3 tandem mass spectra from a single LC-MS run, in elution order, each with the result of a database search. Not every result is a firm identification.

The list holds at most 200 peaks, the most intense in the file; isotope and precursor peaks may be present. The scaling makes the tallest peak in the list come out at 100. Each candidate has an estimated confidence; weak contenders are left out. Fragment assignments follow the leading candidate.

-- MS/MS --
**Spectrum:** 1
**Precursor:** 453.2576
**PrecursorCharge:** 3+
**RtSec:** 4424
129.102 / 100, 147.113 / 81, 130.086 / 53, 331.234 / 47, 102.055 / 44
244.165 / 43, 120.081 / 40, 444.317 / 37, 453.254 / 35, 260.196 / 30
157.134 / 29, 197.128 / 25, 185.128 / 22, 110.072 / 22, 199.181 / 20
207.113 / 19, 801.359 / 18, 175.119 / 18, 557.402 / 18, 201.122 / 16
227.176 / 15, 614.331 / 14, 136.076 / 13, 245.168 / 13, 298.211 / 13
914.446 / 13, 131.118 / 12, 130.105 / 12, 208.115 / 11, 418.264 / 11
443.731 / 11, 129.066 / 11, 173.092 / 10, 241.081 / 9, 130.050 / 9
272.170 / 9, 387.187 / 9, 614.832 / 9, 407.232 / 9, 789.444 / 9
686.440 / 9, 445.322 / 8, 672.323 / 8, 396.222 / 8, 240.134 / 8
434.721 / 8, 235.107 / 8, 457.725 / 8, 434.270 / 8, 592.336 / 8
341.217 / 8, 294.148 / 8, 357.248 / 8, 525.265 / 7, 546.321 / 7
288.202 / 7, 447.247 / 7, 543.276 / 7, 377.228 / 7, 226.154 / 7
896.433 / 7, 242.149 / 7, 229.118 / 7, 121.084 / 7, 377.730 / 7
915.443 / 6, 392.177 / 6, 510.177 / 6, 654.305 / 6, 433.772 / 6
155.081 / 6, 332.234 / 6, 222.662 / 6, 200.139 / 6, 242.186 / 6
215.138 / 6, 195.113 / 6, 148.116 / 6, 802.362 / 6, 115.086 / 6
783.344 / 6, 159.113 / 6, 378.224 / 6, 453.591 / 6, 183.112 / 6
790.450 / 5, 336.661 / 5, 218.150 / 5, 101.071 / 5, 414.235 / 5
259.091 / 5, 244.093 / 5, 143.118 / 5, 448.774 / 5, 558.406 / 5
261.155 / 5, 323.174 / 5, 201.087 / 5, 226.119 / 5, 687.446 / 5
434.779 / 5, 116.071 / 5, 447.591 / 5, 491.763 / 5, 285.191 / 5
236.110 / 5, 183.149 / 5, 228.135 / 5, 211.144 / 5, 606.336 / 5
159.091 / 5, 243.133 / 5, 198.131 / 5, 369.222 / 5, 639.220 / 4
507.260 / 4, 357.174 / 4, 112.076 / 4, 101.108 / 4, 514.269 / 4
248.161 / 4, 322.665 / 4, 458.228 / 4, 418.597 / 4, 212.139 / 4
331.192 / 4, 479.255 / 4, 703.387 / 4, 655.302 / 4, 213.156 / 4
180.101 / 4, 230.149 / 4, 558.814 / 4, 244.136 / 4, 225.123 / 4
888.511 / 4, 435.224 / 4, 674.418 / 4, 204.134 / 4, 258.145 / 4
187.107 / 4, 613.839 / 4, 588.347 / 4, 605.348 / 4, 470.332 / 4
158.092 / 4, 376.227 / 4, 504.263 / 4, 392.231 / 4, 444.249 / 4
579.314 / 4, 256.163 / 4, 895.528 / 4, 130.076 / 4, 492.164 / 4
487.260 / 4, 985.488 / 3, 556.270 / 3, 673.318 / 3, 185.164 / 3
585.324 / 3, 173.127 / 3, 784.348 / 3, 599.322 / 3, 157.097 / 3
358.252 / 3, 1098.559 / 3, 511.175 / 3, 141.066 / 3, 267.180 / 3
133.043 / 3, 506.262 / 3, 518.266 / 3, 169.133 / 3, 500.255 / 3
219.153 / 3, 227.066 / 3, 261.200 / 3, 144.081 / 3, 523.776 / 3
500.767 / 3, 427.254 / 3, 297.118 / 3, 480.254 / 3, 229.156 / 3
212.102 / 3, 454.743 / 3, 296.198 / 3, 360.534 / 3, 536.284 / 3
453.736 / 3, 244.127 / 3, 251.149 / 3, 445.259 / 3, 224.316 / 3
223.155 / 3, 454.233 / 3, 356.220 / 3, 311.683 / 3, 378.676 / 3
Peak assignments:
147.113 → y1
260.196 → y2
331.234 → y3
444.317 → y4
222.662 → y4(2+)
557.402 → y5
686.440 → y6
285.191 → b2
414.235 → b3
543.276 → b4
672.323 → b5
336.661 → b5(2+)
801.359 → b6
914.446 → b7
457.725 → b7(2+)
514.269 → b8(2+)
1098.559 → b9
129.102 → y1-H2O
130.086 → y1-NH3
242.186 → y2-H2O
267.180 → b2-H2O
396.222 → b3-H2O
525.265 → b4-H2O
654.305 → b5-H2O
783.344 → b6-H2O
392.177 → b6-H2O(2+)
896.433 → b7-H2O
101.108 → a1
453.254 → p(3+)
298.211 → internal-LIA
356.220 → internal-ELI
427.254 → internal-ELIA
102.055 → imm E
148.116 → y1 iso1
261.200 → y2 iso1
332.234 → y3 iso1
445.322 → y4 iso1
453.591 → p(3+) iso1
458.228 → b7(2+) iso1
558.406 → y5 iso1
687.446 → y6 iso1
784.348 → b6-H2O iso1
802.362 → b6 iso1
915.443 → b7 iso1
Candidate peptides:
#1 KK(+27.99)EEEELIALK	weak
#2 K(+27.99)KEEEELIALK	very weak
#3 (+27.99)-KKEEEELIALK	very weak
Observed mass: 1356.751 Da

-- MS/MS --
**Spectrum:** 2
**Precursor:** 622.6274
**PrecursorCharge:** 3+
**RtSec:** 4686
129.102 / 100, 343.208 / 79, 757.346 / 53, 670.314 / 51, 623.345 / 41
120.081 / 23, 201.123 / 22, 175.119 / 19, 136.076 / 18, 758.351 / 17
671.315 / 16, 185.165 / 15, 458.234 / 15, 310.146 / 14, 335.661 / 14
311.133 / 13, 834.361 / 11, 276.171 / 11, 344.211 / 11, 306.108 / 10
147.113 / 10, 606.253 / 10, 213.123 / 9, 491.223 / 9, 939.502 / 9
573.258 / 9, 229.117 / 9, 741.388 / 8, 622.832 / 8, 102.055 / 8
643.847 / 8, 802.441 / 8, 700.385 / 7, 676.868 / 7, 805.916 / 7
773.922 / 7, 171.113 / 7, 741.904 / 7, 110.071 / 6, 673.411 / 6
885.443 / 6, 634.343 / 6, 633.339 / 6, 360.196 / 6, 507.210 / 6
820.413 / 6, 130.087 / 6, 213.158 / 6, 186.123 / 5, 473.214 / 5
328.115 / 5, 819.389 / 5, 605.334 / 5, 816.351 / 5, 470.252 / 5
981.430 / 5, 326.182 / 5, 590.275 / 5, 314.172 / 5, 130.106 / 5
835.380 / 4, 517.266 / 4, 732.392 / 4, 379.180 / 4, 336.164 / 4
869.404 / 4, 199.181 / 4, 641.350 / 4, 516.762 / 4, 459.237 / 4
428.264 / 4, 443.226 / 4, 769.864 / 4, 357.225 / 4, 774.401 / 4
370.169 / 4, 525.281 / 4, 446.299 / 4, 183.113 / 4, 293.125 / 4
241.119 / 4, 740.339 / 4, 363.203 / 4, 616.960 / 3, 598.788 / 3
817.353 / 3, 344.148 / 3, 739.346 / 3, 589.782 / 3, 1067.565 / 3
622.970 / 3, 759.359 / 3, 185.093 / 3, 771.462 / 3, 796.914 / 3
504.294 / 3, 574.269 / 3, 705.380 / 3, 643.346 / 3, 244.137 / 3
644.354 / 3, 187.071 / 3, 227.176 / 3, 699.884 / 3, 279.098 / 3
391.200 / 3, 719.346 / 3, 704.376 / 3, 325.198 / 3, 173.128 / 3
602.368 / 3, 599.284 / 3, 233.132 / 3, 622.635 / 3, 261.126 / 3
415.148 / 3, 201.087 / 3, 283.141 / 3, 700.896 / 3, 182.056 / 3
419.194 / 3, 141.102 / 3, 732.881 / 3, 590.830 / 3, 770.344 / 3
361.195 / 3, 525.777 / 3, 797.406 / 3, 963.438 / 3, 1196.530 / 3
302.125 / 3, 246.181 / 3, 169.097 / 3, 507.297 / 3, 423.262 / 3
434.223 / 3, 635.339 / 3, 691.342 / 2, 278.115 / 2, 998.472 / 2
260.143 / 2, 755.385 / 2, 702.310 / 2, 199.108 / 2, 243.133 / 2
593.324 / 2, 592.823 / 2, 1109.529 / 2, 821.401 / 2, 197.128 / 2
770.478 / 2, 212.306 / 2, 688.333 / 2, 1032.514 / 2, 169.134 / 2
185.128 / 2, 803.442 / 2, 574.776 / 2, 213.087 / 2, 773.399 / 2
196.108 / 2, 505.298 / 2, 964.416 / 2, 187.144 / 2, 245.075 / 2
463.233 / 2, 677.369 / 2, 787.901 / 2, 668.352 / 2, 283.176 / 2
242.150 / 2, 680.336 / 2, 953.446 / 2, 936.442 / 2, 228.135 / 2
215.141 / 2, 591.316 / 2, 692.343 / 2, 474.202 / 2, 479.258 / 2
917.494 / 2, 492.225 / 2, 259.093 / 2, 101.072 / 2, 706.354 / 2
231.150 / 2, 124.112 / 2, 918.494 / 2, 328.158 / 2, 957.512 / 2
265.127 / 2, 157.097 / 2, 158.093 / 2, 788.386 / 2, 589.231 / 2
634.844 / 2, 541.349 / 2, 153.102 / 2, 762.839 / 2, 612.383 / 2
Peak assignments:
175.119 → y1
343.208 → y3
458.234 → y4
573.258 → y5
670.314 → y6
335.661 → y6(2+)
757.346 → y7
379.180 → y7(2+)
885.443 → y8
443.226 → y8(2+)
1032.514 → y9
516.762 → y9(2+)
574.269 → y10(2+)
688.333 → y12(2+)
769.864 → y13(2+)
328.158 → b3
491.223 → b4
606.253 → b5
719.346 → b6
834.361 → b7
981.430 → b8
1109.529 → b9
598.788 → b10(2+)
158.093 → y1-NH3
325.198 → y3-H2O
326.182 → y3-NH3
739.346 → y7-H2O
370.169 → y7-H2O(2+)
434.223 → y8-H2O(2+)
182.056 → b2-H2O
310.146 → b3-H2O
311.133 → b3-NH3
473.214 → b4-H2O
474.202 → b4-NH3
589.231 → b5-NH3
702.310 → b6-NH3
816.351 → b7-H2O
963.438 → b8-H2O
964.416 → b8-NH3
589.782 → b10-H2O(2+)
590.275 → b10-NH3(2+)
463.233 → a4
691.342 → a6
616.960 → p-NH3(3+)
141.102 → internal-PA-CO
157.097 → internal-SP-CO
169.097 → internal-PA
185.093 → internal-SP
186.123 → internal-GK
201.123 → internal-DL-CO
213.087 → internal-PD
229.117 → internal-DL
276.171 → internal-FK
279.098 → internal-YD
328.115 → internal-PDD
344.148 → internal-DLD
363.203 → internal-FKS
391.200 → internal-DFK
415.148 → internal-SPDD
507.210 → internal-YDLD
120.081 → imm F
136.076 → imm Y
336.164 → y6(2+) iso1
344.211 → y3 iso1
459.237 → y4 iso1
492.225 → b4 iso1
517.266 → y9(2+) iso1
574.776 → y10(2+) iso1
599.284 → b10(2+) iso1
671.315 → y6 iso1
692.343 → a6 iso1
758.351 → y7 iso1
759.359 → y7 iso2
817.353 → b7-H2O iso1
Candidate peptides:
#1 (+27.99)-NGKYDLDFKSPDDPAR	strong
Theoretical neutral mass: 1864.8592 Da; Observed mass: 1864.860 Da

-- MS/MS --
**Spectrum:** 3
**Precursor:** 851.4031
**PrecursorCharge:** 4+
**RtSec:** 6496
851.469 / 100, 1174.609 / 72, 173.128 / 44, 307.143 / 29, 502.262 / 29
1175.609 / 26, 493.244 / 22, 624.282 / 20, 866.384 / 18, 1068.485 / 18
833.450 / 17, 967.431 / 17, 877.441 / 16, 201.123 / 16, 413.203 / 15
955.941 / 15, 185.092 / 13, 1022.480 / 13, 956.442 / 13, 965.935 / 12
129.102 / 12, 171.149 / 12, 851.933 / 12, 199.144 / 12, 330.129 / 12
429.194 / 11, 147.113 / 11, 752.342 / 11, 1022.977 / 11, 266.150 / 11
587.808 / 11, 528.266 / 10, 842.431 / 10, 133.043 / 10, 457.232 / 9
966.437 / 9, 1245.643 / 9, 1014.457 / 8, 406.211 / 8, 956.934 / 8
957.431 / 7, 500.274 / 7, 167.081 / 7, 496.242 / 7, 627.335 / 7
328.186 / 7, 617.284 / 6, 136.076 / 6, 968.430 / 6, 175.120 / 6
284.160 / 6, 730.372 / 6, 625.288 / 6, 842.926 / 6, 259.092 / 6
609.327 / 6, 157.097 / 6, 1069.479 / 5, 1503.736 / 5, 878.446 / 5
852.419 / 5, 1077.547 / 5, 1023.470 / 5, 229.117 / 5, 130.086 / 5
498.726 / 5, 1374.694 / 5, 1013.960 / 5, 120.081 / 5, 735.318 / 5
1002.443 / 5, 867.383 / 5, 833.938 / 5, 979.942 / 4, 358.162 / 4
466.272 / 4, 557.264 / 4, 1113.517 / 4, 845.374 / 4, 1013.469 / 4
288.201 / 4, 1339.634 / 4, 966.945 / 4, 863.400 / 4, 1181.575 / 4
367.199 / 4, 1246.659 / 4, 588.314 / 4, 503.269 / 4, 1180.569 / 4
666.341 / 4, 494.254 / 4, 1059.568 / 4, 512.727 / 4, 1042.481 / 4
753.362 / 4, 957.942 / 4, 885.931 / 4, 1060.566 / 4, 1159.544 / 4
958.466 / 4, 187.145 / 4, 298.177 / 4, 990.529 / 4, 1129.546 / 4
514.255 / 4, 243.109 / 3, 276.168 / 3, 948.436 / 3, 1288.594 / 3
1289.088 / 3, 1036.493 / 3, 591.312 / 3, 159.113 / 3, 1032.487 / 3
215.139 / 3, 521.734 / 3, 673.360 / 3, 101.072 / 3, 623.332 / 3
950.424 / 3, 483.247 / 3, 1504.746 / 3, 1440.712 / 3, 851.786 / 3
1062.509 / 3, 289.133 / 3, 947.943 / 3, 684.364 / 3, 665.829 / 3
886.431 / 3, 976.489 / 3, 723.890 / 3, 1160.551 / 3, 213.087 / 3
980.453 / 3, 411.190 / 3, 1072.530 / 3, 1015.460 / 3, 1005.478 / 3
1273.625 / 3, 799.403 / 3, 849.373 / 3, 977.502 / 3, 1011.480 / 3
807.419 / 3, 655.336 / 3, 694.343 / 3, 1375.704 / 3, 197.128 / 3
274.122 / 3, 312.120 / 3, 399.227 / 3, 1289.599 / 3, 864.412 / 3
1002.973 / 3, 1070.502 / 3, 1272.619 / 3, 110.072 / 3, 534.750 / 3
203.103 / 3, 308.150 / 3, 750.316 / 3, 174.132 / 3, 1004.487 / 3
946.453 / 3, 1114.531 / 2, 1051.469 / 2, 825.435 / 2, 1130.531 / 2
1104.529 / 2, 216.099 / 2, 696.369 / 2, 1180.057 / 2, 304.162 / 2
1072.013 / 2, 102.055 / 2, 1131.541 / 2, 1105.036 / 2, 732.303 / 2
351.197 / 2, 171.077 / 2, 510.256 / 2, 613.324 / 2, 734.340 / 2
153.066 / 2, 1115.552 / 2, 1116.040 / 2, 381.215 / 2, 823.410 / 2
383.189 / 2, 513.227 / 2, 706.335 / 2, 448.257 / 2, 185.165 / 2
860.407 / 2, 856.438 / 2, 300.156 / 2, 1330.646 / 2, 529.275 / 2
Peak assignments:
147.113 → y1
307.143 → y2
406.211 → y3
493.244 → y4
624.282 → y5
752.342 → y6
866.384 → y7
967.431 → y8
1068.485 → y9
534.750 → y9(2+)
1181.575 → y10
1339.634 → y12
885.931 → y16(2+)
965.935 → y17(2+)
1022.480 → y18(2+)
1072.013 → y19(2+)
753.362 → y20(3+)
1180.057 → y21(2+)
1288.594 → y23(2+)
201.123 → b2
298.177 → b3
613.324 → b6
1032.487 → b19(2+)
129.102 → y1-H2O
130.086 → y1-NH3
289.133 → y2-H2O
734.340 → y6-H2O
735.318 → y6-NH3
1051.469 → y9-NH3
1013.469 → y18-H2O(2+)
367.199 → b4-H2O
466.272 → b5-H2O
1159.544 → b22-NH3(2+)
173.128 → a2
266.150 → internal-PSV-H2O
284.160 → internal-PSV
328.186 → internal-S(+27.99)VI
413.203 → internal-PSVE
627.335 → internal-PSVETL
101.072 → imm Q
102.055 → imm E
133.043 → imm C(cam)
174.132 → a2 iso1
625.288 → y5 iso1
867.383 → y7 iso1
886.431 → y16(2+) iso1
966.437 → y17(2+) iso1
966.945 → y17(2+) iso2
968.430 → y8 iso1
1022.977 → y18(2+) iso1
1023.470 → y18(2+) iso2
1069.479 → y9 iso1
1180.569 → y21(2+) iso1
1289.088 → y23(2+) iso1
1289.599 → y23(2+) iso2
Candidate peptides:
#1 SLPSVETLGC(+57.02)TS(+27.99)VIC(+57.02)SDKTGTLTTNQMSVC(+57.02)K	weak
#2 SLPS(+27.99)VETLGC(+57.02)TSVIC(+57.02)SDKTGTLTTNQMSVC(+57.02)K	very weak
#3 SLPSVETLGC(+57.02)T(+27.99)SVIC(+57.02)SDKTGTLTTNQMSVC(+57.02)K	very weak
#4 (+27.99)-SLPSVETLGC(+57.02)TSVIC(+57.02)SDKTGTLTTNQMSVC(+57.02)K	very weak
Observed mass: 3401.583 Da

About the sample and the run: The sample was obtained from Mus musculus. Sample details: genotype: wild type; material: skeletal muscle; extract: integral membrane fraction (carbonate-extracted); time: adult. The proteins had been digested by trypsin.